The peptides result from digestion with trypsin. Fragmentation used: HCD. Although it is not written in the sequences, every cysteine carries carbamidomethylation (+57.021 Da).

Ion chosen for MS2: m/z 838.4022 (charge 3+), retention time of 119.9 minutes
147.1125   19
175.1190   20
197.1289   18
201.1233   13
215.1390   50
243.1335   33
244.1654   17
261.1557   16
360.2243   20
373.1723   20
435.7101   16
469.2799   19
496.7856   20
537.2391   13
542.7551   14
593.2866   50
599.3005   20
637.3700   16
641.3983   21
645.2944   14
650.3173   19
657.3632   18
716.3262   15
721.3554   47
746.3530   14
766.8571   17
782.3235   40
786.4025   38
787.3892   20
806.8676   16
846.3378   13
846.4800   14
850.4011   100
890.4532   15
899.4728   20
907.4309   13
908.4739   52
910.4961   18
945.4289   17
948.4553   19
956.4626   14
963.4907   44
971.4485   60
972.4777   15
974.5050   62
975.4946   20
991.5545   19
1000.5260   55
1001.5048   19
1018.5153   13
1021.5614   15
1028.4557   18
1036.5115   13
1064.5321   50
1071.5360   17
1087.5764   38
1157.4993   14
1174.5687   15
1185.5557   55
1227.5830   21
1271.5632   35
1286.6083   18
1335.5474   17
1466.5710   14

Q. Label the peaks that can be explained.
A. 147.1125 = y1; 373.1723 = y3-NH3; 537.2391 = y4; 593.2866 = b11 2+; 650.3173 = y5; 657.3632 = y6-CH4SO; 716.3262 = b13-H2O 2+; 721.3554 = y6; 746.3530 = b6; 766.8571 = b14-H2O 2+; 786.4025 = y7-CH4SO; 850.4011 = y7; 963.4907 = y8; 971.4485 = b9; 1064.5321 = y9; 1185.5557 = b11; 1227.5830 = y10; 1286.6083 = b12

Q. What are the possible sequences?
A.
- TPDERFPGAVDTYTIEALM[+15.9949]QDK - 99%

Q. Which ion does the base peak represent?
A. At m/z 850.4011 the ion is y7, which denotes the last 7 residues (EALMQDK), charge 1+.

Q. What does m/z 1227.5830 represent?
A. It is y10 at m/z 1227.5830: the last 10 residues (YTIEALMQDK), charge 1+.

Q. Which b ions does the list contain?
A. b6, b9, b11 and b12.

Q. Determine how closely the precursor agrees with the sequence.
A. The calculated value is m/z 838.4003, and the resulting error is +2.2 ppm.